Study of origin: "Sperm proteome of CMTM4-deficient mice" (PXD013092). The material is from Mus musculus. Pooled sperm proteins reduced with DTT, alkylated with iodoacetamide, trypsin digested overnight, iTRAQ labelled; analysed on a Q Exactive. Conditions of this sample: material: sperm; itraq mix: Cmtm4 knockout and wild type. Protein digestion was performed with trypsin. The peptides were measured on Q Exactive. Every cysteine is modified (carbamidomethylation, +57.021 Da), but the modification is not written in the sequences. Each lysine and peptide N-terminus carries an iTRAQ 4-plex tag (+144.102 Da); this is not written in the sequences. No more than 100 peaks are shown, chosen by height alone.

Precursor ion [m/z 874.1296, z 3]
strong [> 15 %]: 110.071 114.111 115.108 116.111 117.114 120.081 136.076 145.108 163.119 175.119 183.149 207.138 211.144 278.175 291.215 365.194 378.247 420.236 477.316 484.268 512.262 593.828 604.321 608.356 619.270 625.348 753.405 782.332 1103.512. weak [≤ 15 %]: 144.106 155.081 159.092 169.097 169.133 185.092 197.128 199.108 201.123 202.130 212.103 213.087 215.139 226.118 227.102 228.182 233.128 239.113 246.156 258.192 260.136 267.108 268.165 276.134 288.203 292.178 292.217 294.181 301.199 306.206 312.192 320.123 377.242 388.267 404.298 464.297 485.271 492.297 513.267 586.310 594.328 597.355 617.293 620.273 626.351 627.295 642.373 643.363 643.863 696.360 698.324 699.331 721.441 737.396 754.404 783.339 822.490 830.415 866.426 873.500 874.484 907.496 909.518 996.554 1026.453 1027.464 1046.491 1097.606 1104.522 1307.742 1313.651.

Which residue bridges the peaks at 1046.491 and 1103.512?
Gap 57.021: glycine (G), residue mass 57.021.

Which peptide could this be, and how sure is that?
FQPSPETDGPLPLTSSTLMVSK (prob. 99%)

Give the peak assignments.
114.11 = reporter ion, 115.11 = reporter ion, 116.11 = reporter ion, 117.11 = reporter ion, 120.08 = imm. F, 145.11 = whole tag, 268.17 = GPL internal, 291.22 = y1, 292.18 = b1, 292.22 = y1 isotope, 294.18 = PLT-H2O internal, 312.19 = PLT internal, 378.25 = y2, 420.24 = b2, 477.32 = y3, 586.31 = b4-H2O, 604.32 = b4, 608.36 = y4, 721.44 = y5, 822.49 = y6, 830.42 = b6, 909.52 = y7, 996.55 = y8, 1046.49 = b8, 1097.61 = y9, 1103.51 = b9, 1104.52 = b9 isotope, 1307.74 = y11, 1313.65 = b11

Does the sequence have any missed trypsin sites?
Count: 0.

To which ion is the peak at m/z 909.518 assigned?
m/z 909.518 is due to y7, that is, the last 7 residues (STLMVSK), charge 1+.